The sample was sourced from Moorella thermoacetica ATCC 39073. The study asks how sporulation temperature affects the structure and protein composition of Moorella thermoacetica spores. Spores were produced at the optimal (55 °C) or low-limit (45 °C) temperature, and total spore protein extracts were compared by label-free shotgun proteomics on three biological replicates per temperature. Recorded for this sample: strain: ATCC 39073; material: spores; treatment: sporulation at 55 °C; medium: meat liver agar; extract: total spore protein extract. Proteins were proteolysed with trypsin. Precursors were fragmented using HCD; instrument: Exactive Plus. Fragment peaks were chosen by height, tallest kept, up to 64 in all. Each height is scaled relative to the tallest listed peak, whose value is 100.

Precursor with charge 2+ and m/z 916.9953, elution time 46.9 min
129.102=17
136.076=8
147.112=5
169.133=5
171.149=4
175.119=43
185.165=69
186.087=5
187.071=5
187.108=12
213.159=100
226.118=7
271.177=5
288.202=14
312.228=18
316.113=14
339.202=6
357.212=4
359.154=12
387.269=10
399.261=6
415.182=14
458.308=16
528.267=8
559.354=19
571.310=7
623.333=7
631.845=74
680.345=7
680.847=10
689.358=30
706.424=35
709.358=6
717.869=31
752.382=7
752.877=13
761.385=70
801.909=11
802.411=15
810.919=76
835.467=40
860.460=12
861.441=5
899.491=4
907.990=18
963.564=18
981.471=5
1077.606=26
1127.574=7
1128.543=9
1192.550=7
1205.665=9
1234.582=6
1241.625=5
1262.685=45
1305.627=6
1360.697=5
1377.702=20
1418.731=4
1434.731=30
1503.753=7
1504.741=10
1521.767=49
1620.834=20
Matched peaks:
175.12,y1
288.20,y2
387.27,y3
458.31,y4
559.35,y5
706.42,y6
835.47,y7
963.56,y8
1077.61,y9
1205.67,y10
1262.69,y11
631.85,y11^2
1377.70,y12
689.36,y12^2
1434.73,y13
717.87,y13^2
1521.77,y14
761.39,y14^2
1620.83,y15
810.92,y15^2
860.46,y16^2
213.16,b2
312.23,b3
399.26,b4
571.31,b6
1127.57,b11
271.18,y2-17
623.33,y11-17^2
1360.70,y12-17
680.85,y12-17^2
709.36,y13-17^2
1503.75,y14-18
1504.74,y14-17
752.38,y14-18^2
752.88,y14-17^2
801.91,y15-18^2
802.41,y15-17^2
185.17,a2
907.99,prec-18^2
186.09,internal-GQ
187.11,internal-VS
359.15,internal-VSGD
ID: LVVSGDGQNKEFTAVIR
ID confidence: 0.99
Modifications: none
Elemental formula: C80H133N23O26
Calculated monoisotopic mass: 1831.9792 Da
Share of listed intensity explained: 87%
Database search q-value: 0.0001
Protein's organism: Moorella thermoacetica